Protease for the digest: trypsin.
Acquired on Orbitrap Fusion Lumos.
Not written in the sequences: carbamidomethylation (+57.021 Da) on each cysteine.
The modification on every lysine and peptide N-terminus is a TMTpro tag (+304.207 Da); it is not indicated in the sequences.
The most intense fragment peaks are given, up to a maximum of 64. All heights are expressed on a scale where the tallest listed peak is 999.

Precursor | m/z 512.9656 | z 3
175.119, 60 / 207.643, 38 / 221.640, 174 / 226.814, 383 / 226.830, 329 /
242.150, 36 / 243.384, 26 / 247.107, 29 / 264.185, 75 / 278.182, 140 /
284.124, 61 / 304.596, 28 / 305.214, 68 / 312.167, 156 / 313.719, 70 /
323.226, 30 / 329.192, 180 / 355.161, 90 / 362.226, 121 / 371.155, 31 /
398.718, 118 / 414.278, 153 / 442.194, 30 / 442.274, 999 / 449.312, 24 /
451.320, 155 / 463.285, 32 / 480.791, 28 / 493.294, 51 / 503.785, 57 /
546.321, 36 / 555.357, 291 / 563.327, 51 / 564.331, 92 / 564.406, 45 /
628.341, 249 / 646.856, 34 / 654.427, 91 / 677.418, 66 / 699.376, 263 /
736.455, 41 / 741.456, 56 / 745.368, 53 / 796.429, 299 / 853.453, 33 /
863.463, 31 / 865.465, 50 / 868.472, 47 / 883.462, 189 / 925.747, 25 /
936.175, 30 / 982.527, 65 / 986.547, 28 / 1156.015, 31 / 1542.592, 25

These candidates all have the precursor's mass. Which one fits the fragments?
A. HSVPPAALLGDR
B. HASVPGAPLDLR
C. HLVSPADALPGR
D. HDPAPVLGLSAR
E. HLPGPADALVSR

HLVSPADALPGR, choice C. Count of matched b and y ions: 3 for A, 3 for B, 14 for C, 4 for D and 6 for E.

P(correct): 98%
Ions assigned:
m/z 175.119: y1
m/z 221.640: b1 2+
m/z 278.182: b2 2+
m/z 284.124: int PAD
m/z 305.214: intact tag
m/z 312.167: y3-NH3
m/z 329.192: y3
m/z 355.161: int PADA
m/z 362.226: b4-H2O 2+
m/z 371.155: int SPAD
m/z 398.718: y8 2+
m/z 414.278: a1
m/z 442.274: b1
m/z 503.785: b7-H2O 2+
m/z 555.357: b2
m/z 628.341: y6
m/z 654.427: b3
m/z 699.376: y7
m/z 741.456: b4
m/z 796.429: y8
m/z 883.462: y9
m/z 982.527: y10